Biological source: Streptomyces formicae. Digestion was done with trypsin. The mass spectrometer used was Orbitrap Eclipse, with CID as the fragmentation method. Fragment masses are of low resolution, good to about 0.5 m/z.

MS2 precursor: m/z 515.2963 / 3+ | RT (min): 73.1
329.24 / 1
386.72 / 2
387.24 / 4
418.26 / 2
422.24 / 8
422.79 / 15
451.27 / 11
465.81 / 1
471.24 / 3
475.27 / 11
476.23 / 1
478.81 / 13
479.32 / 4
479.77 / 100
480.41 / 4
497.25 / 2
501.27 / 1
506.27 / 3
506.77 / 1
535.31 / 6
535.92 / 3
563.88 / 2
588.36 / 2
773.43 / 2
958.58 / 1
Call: (tmtpro)-APEAVALLGDQR (0.90)
Molecular formula: C61[13C]7H115N17[15N]2O21
Monoisotopic mass: 1542.8690 Da
Precursor error: -1.3 ppm
Bonds covered: 4 of 11
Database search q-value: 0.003
Species: Streptomyces formicae
Measured neutral mass: 1542.867 Da
Marked peaks:
y3	418.26
y4	475.27
y5	588.36
b6(2+)	422.24
b7(2+)	478.81
b8(2+)	535.31
y4 isotope	476.23